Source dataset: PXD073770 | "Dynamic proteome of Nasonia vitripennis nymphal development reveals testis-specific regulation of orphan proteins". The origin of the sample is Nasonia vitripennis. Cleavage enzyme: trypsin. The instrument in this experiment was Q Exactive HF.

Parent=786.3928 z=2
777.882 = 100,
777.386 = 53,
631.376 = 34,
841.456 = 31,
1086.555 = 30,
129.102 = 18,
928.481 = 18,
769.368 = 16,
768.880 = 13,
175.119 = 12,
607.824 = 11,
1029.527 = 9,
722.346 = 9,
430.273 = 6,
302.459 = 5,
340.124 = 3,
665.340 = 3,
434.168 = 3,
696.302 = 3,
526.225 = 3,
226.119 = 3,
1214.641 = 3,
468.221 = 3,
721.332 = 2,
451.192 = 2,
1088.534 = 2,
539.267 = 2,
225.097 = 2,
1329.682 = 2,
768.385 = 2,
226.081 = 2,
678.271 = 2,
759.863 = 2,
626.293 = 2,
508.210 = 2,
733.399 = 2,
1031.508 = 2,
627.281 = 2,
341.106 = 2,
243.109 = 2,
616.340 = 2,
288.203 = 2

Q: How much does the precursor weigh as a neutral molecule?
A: (m/z − 1.00728) × 2 = 1570.771 Da.

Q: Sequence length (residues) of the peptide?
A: 15 residues long.

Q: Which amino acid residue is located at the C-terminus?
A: Residue: arginine (R).

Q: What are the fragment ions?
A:
y1 +R: 175.12
y4 +ALA: 430.27
y6 +GE: 616.34
y8 +PQ: 841.46
y9 +S: 928.48
y10 +T: 1029.53
y11 +G: 1086.56
y12 +K: 1214.64
y12²⁺: 607.82
y13 +D: 1329.68
y13²⁺: 665.34
b2 +QN: 243.11
b2-H2O: 225.10
b2-NH3: 226.08
b3-H2O: 340.12
b3-NH3: 341.11
b4-H2O: 468.22
b5-NH3: 526.23
b6-H2O: 626.29
b6-NH3: 627.28
parent-H2O²⁺: 777.39
parent-NH3²⁺: 777.88
int(PQ): 226.12

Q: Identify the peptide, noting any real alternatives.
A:
1) QNDKGTSPQGEALAR [0.99]

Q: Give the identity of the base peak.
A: The peak at m/z 777.882 belongs to parent-NH3²⁺, i.e. the whole peptide after loss of ammonia.

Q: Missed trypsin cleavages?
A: 1, located after K4.

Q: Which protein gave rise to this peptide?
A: Vinculin (A0A7M7QK95), residues 360 to 374; number of other genes with the same peptide: 8.

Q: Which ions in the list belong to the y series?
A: y1, y4, y6, y8, y9, y10, y11, y12 and y13.